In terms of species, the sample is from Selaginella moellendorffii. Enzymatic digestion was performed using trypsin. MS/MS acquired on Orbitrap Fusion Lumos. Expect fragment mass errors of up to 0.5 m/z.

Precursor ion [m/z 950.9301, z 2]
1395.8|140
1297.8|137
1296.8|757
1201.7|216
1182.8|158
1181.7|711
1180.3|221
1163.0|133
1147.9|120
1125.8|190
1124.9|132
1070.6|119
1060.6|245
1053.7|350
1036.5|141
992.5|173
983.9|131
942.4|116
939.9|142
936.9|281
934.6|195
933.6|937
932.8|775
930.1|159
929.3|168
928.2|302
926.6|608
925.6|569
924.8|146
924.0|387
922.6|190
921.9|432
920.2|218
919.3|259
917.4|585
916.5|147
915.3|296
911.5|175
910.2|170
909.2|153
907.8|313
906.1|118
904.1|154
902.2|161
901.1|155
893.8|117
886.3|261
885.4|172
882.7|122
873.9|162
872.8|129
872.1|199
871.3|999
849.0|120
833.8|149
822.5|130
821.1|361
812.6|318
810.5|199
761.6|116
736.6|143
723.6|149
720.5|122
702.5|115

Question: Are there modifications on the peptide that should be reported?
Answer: No, none to report.

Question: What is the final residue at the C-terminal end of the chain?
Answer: Arginine (R).

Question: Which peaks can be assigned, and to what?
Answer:
- b(7)-18, 702.5
- b(7), 720.5
- y(7), 723.6
- y(8), 810.5
- y(17)^2, 821.1
- y(9), 925.6
- precursor-18^2, 942.4
- y(10), 1053.7
- y(12), 1181.7
- y(12) 13C, 1182.8
- y(13), 1296.8
- y(13) 13C, 1297.8
- y(14), 1395.8

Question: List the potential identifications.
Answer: IFTGSVDGAQDSTDSSASR, probability 0.99

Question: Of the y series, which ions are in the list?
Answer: y7, y8, y9, y10, y12, y13, y14 and y17.